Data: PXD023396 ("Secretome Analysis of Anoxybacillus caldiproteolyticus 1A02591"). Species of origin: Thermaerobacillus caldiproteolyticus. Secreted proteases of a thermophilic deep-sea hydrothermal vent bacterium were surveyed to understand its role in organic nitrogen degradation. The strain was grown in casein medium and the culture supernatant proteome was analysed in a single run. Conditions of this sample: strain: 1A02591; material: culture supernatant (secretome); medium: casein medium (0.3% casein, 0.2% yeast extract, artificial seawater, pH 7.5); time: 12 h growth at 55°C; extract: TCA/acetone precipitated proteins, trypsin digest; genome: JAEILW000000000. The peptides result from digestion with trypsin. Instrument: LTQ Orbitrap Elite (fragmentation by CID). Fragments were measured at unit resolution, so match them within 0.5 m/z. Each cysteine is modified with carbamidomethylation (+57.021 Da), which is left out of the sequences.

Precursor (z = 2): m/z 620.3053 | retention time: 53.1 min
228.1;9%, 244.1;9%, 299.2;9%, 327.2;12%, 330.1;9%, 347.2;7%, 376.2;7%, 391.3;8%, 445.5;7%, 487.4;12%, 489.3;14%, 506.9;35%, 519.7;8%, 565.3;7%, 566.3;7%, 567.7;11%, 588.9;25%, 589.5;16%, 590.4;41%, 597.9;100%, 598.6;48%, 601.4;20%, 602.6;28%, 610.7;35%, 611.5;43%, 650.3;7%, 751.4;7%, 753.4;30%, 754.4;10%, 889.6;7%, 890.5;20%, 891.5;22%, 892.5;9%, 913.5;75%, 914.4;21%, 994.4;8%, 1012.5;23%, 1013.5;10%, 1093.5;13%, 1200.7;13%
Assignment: GGIVCYTNEVK [99%]
Mods: only the fixed ones | Elemental formula: C53H86N14O18S | Precursor error: -0.4 ppm | Explained intensity: 47% | Protein match: Putative competence-damage inducible protein (cinA, A0A7W0C135) | Position in protein: 301-311 | Organism: Thermaerobacillus caldiproteolyticus | Precursor neutral mass: 1238.596 Da
Fragment ions:
228.1;9% b3, 244.1;9% none, 299.2;9% a4, 327.2;12% b4, 330.1;9% none, 347.2;7% none, 376.2;7% none, 391.3;8% none, 445.5;7% none, 487.4;12% b5, 489.3;14% y4, 506.9;35% y8^2, 519.7;8% none, 565.3;7% none, 566.3;7% none, 567.7;11% none, 588.9;25% none, 589.5;16% none, 590.4;41% y5, 597.9;100% none, 598.6;48% none, 601.4;20% none, 602.6;28% none, 610.7;35% none, 611.5;43% precursor-H2O^2, 650.3;7% b6, 751.4;7% b7, 753.4;30% y6, 754.4;10% y6+i, 889.6;7% none, 890.5;20% none, 891.5;22% none, 892.5;9% none, 913.5;75% y7, 914.4;21% y7+i, 994.4;8% b9, 1012.5;23% y8, 1013.5;10% y8+i, 1093.5;13% b10, 1200.7;13% none